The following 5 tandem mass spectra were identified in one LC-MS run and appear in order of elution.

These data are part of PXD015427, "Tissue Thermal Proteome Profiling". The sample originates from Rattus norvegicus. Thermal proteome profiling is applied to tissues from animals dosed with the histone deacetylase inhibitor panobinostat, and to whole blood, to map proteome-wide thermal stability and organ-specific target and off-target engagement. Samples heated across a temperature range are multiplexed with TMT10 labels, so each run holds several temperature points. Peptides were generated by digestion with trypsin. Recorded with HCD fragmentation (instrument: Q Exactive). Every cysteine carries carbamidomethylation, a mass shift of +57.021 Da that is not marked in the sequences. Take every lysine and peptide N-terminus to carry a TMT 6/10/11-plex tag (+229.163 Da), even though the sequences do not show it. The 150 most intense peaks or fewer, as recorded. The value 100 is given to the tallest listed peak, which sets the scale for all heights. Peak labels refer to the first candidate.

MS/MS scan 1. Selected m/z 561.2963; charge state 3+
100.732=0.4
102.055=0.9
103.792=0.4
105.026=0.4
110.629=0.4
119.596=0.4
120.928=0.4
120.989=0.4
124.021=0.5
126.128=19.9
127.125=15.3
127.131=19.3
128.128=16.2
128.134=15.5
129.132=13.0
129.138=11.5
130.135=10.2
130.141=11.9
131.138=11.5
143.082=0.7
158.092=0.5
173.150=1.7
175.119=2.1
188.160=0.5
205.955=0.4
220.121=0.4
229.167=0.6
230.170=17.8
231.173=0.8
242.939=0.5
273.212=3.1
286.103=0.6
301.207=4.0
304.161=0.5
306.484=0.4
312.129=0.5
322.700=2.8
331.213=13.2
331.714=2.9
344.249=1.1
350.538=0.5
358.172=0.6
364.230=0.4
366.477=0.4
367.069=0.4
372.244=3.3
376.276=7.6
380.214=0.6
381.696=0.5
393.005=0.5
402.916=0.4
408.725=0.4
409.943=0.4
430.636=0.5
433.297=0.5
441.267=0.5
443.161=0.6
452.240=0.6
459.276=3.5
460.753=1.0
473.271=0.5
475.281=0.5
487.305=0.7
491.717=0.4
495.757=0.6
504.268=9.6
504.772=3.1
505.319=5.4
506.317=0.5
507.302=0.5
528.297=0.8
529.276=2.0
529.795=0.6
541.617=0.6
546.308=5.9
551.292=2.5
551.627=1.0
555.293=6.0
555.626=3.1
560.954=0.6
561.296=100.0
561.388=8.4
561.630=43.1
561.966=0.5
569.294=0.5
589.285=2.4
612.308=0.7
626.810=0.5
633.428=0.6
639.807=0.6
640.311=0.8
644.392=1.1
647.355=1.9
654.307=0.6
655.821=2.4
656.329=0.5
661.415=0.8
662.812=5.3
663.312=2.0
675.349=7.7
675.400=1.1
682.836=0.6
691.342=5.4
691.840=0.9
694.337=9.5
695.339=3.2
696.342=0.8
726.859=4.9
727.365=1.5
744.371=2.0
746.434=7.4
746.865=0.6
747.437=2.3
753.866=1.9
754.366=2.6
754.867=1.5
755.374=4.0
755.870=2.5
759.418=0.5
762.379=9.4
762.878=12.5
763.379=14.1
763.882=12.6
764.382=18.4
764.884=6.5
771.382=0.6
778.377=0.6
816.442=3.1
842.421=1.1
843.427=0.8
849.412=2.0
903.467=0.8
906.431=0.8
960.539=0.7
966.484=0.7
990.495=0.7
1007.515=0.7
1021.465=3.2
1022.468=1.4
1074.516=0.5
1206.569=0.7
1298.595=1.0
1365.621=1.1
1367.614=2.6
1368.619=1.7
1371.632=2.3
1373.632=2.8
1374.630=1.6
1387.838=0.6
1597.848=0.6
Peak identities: y1 +K (376.276), y2 +E (505.319), y3 +R (661.415), y3(2+) (331.213), y6(2+) +SGD (460.753), y7(2+) +S (504.268), y9(2+) +SE (612.308), y10(2+) +S (655.821), y11(2+) +A (691.342), b1 +A (301.207), b2 +A (372.244), b3 +S (459.276), b4 +S (546.308), b5 +E (675.349), b6 +S (762.379), b7 +S (849.412), b8 +G (906.431), b9 +D (1021.465), b10(2+) +R (589.285), y2-H2O (487.305), y3-NH3 (644.392), y3-NH3(2+) (322.700), y4-NH3 (759.418), y4-NH3(2+) (380.214), y5-NH3 (816.442), y5-NH3(2+) (408.725), y6-NH3 (903.467), y6-NH3(2+) (452.240), y7-NH3 (990.495), y7-NH3(2+) (495.757), y9-NH3 (1206.569), b3-H2O (441.267), b4-H2O (528.297), b6-H2O (744.371), a1 (273.212), a2 (344.249), a5 (647.355), precursor-H2O(3+) (555.293), precursor(3+) (561.296), immonium E (102.055), intact tag (230.170), reporter ion (126.128), reporter ion (127.125), reporter ion (127.131), reporter ion (128.128), reporter ion (128.134), reporter ion (129.132), reporter ion (129.138), reporter ion (130.135), reporter ion (130.141), reporter ion (131.138), intact tag M+1 (231.173), y3(2+) M+1 (331.714), y7(2+) M+1 (504.772), precursor-H2O(3+) M+1 (555.626), precursor(3+) M+1 (561.630), precursor(3+) M+2 (561.966), y10(2+) M+1 (656.329), y11(2+) M+1 (691.840), b9 M+1 (1022.468)
Candidate: AASSESSGDREK, probability 99%
Matched intensity: 71%
Cleavages seen: 11 of 11
Organism: Rattus norvegicus
Neutral mass: 1680.867 Da

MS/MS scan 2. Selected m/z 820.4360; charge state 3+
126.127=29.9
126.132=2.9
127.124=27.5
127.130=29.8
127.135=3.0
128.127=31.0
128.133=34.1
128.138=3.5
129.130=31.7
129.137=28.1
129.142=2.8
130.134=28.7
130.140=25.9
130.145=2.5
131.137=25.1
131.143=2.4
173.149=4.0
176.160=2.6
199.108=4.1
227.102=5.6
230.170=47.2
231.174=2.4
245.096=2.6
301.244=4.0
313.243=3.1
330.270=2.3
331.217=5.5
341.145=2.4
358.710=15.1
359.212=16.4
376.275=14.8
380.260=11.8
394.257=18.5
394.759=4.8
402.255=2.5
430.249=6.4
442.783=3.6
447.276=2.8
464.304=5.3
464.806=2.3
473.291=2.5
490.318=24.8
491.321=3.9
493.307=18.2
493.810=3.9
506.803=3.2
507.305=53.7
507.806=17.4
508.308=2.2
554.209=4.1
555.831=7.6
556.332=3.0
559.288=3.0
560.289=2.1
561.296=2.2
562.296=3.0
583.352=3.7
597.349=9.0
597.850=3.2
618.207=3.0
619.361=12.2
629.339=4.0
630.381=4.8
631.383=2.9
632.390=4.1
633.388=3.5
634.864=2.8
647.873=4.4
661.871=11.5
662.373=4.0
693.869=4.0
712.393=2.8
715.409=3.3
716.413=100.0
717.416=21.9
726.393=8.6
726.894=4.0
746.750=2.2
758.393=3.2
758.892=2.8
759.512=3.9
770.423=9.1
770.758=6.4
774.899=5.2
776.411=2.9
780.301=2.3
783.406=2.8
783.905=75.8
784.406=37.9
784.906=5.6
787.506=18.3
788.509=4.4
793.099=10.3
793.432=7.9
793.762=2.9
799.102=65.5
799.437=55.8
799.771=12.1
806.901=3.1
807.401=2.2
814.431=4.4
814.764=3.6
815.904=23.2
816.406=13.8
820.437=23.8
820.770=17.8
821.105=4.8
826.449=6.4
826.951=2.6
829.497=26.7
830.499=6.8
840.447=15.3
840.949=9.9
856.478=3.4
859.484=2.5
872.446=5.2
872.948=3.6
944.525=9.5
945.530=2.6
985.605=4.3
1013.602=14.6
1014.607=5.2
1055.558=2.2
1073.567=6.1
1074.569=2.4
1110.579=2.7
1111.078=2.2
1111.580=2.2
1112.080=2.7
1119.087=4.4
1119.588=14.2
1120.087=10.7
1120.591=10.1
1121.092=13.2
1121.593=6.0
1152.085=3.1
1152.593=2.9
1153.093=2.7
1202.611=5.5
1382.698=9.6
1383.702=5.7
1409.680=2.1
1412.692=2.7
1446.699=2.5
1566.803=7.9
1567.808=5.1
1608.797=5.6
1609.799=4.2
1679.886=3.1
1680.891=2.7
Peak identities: y1 +K (376.275), y2 +N (490.318), y3 +E (619.361), y4 +P (716.413), y4(2+) (358.710), y5 +L (829.497), y6 +D (944.525), y7 +E (1073.567), y8 +E (1202.611), y10 +PM[Oxidation] (1446.699), b1 +E (359.212), b2 +A (430.249), b3 +K (787.506), b3(2+) (394.257), b4(2+) +P (442.783), b5 +E (1013.602), b5(2+) (507.305), b6(2+) +P (555.831), b8(2+) +M[Oxidation]E (693.869), b9(2+) +E (758.393), b10(2+) +D (815.904), b11(2+) +L (872.446), y2-NH3 (473.291), y7-H2O (1055.558), y10-CH4SO (1382.698), y12-CH4SO (1608.797), b10-CH4SO (1566.803), b10-H2O(2+) (806.901), b11-CH4SO (1679.886), a1 (331.217), a2 (402.255), a3 (759.512), a5 (985.605), precursor-CH4SO(3+) (799.102), precursor-H2O(3+) (814.431), precursor(3+) (820.437), internal PE-CO (199.108), internal PE (227.102), internal PM[Oxidation] (245.096), internal PEN (341.145), internal PM[Oxidation]EED (618.207), intact tag (230.170), reporter ion (126.127), reporter ion (126.132), reporter ion (127.124), reporter ion (127.130), reporter ion (127.135), reporter ion (128.127), reporter ion (128.133), reporter ion (128.138), reporter ion (129.130), reporter ion (129.137), reporter ion (129.142), reporter ion (130.134), reporter ion (130.140), reporter ion (130.145), reporter ion (131.137), reporter ion (131.143), intact tag M+1 (231.174), b3(2+) M+1 (394.759), y2 M+1 (491.321), b5(2+) M+1 (507.806), b5(2+) M+2 (508.308), b6(2+) M+1 (556.332), y4 M+1 (717.416), b9(2+) M+1 (758.892), b3 M+1 (788.509), precursor-CH4SO(3+) M+1 (799.437), precursor-CH4SO(3+) M+2 (799.771), b10-H2O(2+) M+1 (807.401), precursor-H2O(3+) M+1 (814.764), b10(2+) M+1 (816.406), precursor(3+) M+1 (820.770), precursor(3+) M+2 (821.105), y5 M+1 (830.499), b11(2+) M+1 (872.948), y6 M+1 (945.530), b5 M+1 (1014.607), y7 M+1 (1074.569), y10-CH4SO M+1 (1383.702), b10-CH4SO M+1 (1567.808), y12-CH4SO M+1 (1609.799), b11-CH4SO M+1 (1680.891)
Candidate: EAKPEPM[Oxidation]EEDLPENK, probability 99%
Matched intensity: 71%
Cleavages seen: 14 of 14
Organism: Rattus norvegicus
Neutral mass: 2458.286 Da

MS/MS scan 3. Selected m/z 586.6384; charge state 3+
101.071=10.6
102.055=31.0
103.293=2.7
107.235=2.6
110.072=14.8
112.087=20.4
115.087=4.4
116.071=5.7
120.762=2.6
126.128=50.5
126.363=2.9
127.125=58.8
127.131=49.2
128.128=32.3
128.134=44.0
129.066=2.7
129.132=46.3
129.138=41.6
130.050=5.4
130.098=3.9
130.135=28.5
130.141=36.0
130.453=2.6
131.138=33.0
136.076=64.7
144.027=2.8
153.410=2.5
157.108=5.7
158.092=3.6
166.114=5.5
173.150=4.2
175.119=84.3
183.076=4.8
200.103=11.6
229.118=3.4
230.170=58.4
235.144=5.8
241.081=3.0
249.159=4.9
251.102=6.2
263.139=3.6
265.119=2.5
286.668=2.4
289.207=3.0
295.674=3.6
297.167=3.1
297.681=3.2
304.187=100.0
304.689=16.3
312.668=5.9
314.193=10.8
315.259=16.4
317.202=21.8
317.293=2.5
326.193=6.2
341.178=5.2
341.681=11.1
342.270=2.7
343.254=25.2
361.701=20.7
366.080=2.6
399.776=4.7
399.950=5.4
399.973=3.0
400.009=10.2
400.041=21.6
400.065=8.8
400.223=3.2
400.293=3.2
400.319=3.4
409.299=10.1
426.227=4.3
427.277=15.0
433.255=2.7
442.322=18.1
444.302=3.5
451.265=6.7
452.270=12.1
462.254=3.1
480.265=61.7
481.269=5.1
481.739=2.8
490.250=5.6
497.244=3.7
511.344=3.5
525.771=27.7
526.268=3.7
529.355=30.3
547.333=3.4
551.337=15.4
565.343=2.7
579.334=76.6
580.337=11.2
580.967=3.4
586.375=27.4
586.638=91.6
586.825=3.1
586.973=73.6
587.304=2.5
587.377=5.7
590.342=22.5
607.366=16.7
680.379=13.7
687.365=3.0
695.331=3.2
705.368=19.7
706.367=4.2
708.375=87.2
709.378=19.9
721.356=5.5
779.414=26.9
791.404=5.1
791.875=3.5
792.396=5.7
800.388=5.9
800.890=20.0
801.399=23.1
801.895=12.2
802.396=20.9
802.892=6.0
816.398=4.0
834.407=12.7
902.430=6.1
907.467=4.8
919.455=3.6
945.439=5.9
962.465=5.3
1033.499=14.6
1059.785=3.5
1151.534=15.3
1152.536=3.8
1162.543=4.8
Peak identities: y1 +R (175.119), y2(2+) +R (166.114), y3 +L (444.302), y4 +Y (607.366), y4(2+) (304.187), y5(2+) +D (361.701), y6(2+) +E (426.227), y7(2+) +Q (490.250), y8(2+) +A (525.771), y11(2+) +YVE (721.356), b1 +S (317.202), b2 +Y (480.265), b3 +V (579.334), b4 +E (708.375), b5 +A (779.414), b6 +Q (907.467), b8 +ED (1151.534), b11(2+) +YLR (792.396), y1-H2O (157.108), y1-NH3 (158.092), y2-NH3 (314.193), y3-NH3 (427.277), y4-NH3 (590.342), y4-NH3(2+) (295.674), y5-NH3 (705.368), y6-NH3 (834.407), y7-NH3 (962.465), y7-NH3(2+) (481.739), y8-NH3 (1033.499), y9-NH3 (1162.543), b2-H2O (462.254), a1 (289.207), a2 (452.270), a3 (551.337), a4 (680.379), precursor-NH3(3+) (580.967), precursor(3+) (586.638), internal AQ (200.103), internal VE (229.118), internal YV-CO (235.144), internal YV (263.139), internal YLR (433.255), immonium Q (101.071), immonium E (102.055), immonium R-NH3 (112.087), immonium Y (136.076), intact tag (230.170), reporter ion (126.128), reporter ion (127.125), reporter ion (127.131), reporter ion (128.128), reporter ion (128.134), reporter ion (129.132), reporter ion (129.138), reporter ion (130.135), reporter ion (130.141), reporter ion (131.138), y4(2+) M+1 (304.689), b2 M+1 (481.269), y8(2+) M+1 (526.268), b3 M+1 (580.337), precursor(3+) M+1 (586.973), precursor(3+) M+2 (587.304), y5-NH3 M+1 (706.367), b4 M+1 (709.378), b8 M+1 (1152.536)
Candidate: SYVEAQEDYLRR, probability 99%
Matched intensity: 77%
Cleavages seen: 11 of 11
Organism: Rattus norvegicus
Neutral mass: 1756.893 Da

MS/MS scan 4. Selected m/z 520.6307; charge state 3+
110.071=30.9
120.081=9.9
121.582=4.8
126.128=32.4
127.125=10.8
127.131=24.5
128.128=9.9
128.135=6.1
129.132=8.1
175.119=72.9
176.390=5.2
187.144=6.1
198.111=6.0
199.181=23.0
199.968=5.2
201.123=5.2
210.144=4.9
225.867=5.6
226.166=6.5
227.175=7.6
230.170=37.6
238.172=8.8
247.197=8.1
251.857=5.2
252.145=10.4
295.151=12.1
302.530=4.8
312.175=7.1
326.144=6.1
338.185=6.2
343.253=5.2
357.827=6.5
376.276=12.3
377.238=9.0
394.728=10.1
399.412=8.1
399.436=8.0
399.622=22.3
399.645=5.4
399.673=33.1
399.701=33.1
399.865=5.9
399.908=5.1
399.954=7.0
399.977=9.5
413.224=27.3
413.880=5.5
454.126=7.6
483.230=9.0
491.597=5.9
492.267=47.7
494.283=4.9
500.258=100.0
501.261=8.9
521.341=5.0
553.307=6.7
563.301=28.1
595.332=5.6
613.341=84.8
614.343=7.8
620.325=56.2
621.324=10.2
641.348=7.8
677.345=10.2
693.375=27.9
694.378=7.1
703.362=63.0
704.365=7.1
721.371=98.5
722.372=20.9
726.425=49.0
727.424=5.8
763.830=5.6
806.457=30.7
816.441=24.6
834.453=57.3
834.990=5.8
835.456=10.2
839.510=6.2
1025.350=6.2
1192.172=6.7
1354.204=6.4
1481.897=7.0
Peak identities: y1 +R (175.119), y2 +H (312.175), y3 +T (413.224), y4 +S (500.258), y5 +L (613.341), y6 +L (726.425), y7 +L (839.510), b1 +F (377.238), b2 +D (492.267), b3 +A (563.301), b4 +G (620.325), b5 +T (721.371), b6 +L (834.453), y2-NH3 (295.151), y3-H2O(2+) (198.111), y4-NH3 (483.230), y5-H2O (595.332), b5-H2O (703.362), b6-H2O (816.441), a5 (693.375), a6 (806.457), internal LL-CO (199.181), internal LS (201.123), internal LL (227.175), internal STH (326.144), immonium H (110.071), immonium F (120.081), intact tag (230.170), reporter ion (126.128), reporter ion (127.125), reporter ion (127.131), reporter ion (128.128), reporter ion (128.135), reporter ion (129.132), y4 M+1 (501.261), y5 M+1 (614.343), b4 M+1 (621.324), a5 M+1 (694.378), b5-H2O M+1 (704.365), b5 M+1 (722.372), y6 M+1 (727.424), b6 M+1 (835.456)
Candidate: FDAGTLLLSTHR, probability 99%
Matched intensity: 76%
Cleavages seen: 11 of 11
Neutral mass: 1558.870 Da

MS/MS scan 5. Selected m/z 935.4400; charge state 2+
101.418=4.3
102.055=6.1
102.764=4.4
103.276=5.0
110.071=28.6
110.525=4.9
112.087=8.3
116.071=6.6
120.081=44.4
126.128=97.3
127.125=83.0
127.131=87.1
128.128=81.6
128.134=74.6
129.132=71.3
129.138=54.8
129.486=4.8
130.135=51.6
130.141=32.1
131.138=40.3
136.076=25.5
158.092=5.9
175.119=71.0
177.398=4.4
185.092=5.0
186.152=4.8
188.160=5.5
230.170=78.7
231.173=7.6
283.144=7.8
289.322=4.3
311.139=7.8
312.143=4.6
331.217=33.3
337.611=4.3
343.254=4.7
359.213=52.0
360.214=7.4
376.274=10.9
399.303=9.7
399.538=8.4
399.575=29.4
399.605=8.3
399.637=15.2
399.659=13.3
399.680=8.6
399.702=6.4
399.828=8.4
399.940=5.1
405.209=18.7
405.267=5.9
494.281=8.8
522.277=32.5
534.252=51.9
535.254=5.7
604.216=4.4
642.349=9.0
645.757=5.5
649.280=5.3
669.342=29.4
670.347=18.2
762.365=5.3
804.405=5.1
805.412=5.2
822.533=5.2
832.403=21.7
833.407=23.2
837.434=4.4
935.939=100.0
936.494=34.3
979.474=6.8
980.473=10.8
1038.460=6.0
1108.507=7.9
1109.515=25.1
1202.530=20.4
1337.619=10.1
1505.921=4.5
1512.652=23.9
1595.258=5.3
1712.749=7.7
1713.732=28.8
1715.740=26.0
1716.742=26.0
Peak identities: y1 +R (175.119), y3 +TE (405.209), y4 +E (534.252), y5 +D (649.280), y6 +L (762.365), y8 +FE (1038.460), b1 +E (359.213), b2 +Y (522.277), b3 +F (669.342), b4 +Y (832.403), b5 +F (979.474), b6 +E (1108.507), y1-NH3 (158.092), a1 (331.217), a2 (494.281), internal YF-CO (283.144), internal YF (311.139), immonium E (102.055), immonium R-NH3 (112.087), immonium F (120.081), immonium Y (136.076), intact tag (230.170), reporter ion (126.128), reporter ion (127.125), reporter ion (127.131), reporter ion (128.128), reporter ion (128.134), reporter ion (129.132), reporter ion (129.138), reporter ion (130.135), reporter ion (130.141), reporter ion (131.138), intact tag M+1 (231.173), b1 M+1 (360.214), y4 M+1 (535.254), b3 M+1 (670.347), b4 M+1 (833.407)
Candidate: EYFYFELDETER, probability 99%
Matched intensity: 68%
Cleavages seen: 10 of 11
Organism: Rattus norvegicus
Neutral mass: 1868.865 Da